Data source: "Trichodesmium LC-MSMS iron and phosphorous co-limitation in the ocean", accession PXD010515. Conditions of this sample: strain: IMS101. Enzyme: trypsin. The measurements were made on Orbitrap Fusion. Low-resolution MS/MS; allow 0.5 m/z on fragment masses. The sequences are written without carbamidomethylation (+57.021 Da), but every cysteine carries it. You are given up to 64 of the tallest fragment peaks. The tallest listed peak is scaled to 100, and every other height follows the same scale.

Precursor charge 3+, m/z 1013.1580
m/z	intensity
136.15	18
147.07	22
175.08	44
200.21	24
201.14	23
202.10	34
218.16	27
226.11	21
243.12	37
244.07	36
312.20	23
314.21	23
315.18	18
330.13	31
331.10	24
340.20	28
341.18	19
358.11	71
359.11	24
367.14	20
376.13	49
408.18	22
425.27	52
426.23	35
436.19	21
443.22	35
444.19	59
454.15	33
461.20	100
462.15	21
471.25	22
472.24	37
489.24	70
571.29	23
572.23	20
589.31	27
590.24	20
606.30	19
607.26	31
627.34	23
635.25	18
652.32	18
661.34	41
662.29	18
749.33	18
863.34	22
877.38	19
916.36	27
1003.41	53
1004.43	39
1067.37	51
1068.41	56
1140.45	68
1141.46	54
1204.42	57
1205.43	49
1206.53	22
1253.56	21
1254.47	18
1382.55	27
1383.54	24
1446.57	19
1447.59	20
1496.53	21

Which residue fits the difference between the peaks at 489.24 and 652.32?
Taking the difference yields 163.08, in agreement with tyrosine (Y), residue mass 163.06.

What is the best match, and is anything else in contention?
#1 SSSNIYNQSLIASLIEIHGM(ox)SDAEGWAK - 99%

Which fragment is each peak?
461.20 is y4; 358.11 is b4-H2O; 489.24 is b5; 444.19 is y4-NH3; 1204.42 is y11; 1067.37 is y10; 376.13 is b4; 1205.43 is y11 M+1; 175.08 is b2; 661.34 is y6; 443.22 is y4-H2O; 218.16 is y2; 916.36 is y17²⁺; 200.21 is y2-H2O; 863.34 is y8; 471.25 is b5-H2O; 147.07 is y1; 462.15 is y4 M+1; 1447.59 is y13 M+1; 590.24 is y5; 877.38 is b8-NH3; 1446.57 is y13; 635.25 is b6-NH3; 749.33 is b7-NH3; 652.32 is b6; 662.29 is y6 M+1; 136.15 is Y immonium